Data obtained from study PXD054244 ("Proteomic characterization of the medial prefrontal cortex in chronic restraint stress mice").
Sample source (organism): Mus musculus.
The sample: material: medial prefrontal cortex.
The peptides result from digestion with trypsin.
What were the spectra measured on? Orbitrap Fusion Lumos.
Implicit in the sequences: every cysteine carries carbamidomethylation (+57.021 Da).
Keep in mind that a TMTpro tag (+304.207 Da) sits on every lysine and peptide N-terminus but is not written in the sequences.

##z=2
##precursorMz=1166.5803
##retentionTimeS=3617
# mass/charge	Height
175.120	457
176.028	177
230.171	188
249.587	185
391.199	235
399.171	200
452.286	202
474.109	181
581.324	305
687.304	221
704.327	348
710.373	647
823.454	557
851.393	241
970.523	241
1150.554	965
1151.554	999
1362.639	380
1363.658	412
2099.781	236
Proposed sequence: FEELFPDWIFPSESER
Confidence: secure, 99%
Alternative assignments: none
PTMs: only the fixed ones | Monoisotopic mass: 2331.1384 Da | Mass error: +3.3 ppm | Backbone bonds with an ion: 10 of 15 | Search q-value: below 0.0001 | Protein: Mitogen-activated protein kinase 9 (Mapk9, Q9WTU6) | Species: Mus musculus | Precursor neutral mass: 2331.146 Da
Annotation: 175.12 y_1+ | 391.20 y_3+ | 399.17 internal PDW | 452.29 b_1+ | 581.32 b_2+ | 687.30 y_6-NH3+ | 704.33 y_6+ | 710.37 b_3+ | 823.45 b_4+ | 851.39 y_7+ | 970.52 b_5+ | 1150.55 y_9+ | 1151.55 y_9+ isotope | 1362.64 y_11+